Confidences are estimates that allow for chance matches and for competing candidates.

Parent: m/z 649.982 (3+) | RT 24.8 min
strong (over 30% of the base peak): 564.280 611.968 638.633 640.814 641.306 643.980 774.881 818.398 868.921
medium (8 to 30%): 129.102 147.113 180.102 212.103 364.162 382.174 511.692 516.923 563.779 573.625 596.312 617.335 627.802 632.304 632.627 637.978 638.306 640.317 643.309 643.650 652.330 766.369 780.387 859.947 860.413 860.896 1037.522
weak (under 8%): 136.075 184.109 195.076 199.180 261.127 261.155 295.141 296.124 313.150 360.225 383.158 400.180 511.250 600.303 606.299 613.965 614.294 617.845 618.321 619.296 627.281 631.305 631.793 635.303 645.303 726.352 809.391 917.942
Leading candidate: NPTSPWRNSQQYEVNK
Match probability: 99%
Mods: none
Calculated mass: 1946.9235 Da
Matched intensity: 52%
Backbone bonds with an ion: 10 of 15
Measured neutral mass: 1946.924 Da
Residues the ladder does not order: W6-Q10, Y12-E13
Annotation:
m/z 129.10: y1-H2O
m/z 136.08: Y immonium
m/z 147.11: y1
m/z 184.11: a2
m/z 195.08: b2-NH3
m/z 212.10: b2
m/z 261.16: y2
m/z 295.14: b3-H2O
m/z 296.12: b3-NH3
m/z 313.15: b3
m/z 360.23: y3
m/z 382.17: b4-H2O
m/z 383.16: b4-NH3
m/z 400.18: b4
m/z 611.97: y15+++
m/z 635.30: y5-NH3
m/z 643.98: precursor-H2O+++
m/z 652.33: y5
m/z 726.35: y11++
m/z 766.37: y12-NH3++
m/z 774.88: y12++
m/z 780.39: y6
m/z 809.39: y13-H2O++
m/z 818.40: y13++
m/z 860.41: y14-NH3++
m/z 868.92: y14++

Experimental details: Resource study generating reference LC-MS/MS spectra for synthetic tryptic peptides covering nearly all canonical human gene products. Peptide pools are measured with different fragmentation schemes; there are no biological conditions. Recorded for this sample: run type: standard. Fragmentation type: HCD. Sample: chemically synthesised peptides.